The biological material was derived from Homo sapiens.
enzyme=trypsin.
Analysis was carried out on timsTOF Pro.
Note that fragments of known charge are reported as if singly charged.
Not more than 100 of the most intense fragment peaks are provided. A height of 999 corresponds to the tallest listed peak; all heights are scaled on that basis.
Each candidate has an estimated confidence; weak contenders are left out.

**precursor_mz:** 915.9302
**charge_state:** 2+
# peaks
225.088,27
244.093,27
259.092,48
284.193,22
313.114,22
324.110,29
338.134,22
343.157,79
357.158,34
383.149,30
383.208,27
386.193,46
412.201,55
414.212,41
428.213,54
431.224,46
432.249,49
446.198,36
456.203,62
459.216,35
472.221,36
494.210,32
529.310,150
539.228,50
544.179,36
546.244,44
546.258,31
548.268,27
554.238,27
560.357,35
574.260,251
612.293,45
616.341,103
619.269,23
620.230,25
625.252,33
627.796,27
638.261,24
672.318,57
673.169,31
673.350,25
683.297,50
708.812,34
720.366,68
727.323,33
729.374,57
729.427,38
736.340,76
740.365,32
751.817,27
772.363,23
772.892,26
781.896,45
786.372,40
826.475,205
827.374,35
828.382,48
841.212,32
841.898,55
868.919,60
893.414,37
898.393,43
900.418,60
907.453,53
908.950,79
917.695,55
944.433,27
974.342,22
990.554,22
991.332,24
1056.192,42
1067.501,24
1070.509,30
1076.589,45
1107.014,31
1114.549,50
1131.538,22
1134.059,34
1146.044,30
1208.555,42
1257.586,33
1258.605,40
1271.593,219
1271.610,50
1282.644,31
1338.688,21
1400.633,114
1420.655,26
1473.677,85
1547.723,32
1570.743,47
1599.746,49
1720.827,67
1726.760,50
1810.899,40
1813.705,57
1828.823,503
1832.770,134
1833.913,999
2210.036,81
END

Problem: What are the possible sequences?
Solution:
- HSSVYPTQEELEAVQN	very high

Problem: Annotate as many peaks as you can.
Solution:
244.093 y(2)-NH3
343.157 y(3)-NH3
431.224 y(4)
574.260 b(5)
673.350 y(6)
736.340 b(13)^2+
772.363 b(7)
900.418 b(8)
1257.586 y(11)
1271.593 b(11)
1400.633 b(12)
1420.655 y(12)
1570.743 b(14)

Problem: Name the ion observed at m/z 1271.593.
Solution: The peak at m/z 1271.593 is the ion b(11), which here means the first 11 residues (HSSVYPTQEEL), charge 1+.

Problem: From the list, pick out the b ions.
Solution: b5, b7, b8, b11, b12, b13 and b14.

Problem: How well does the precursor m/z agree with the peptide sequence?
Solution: Referenced to the computed m/z of 915.9289, the error is +1.5 ppm.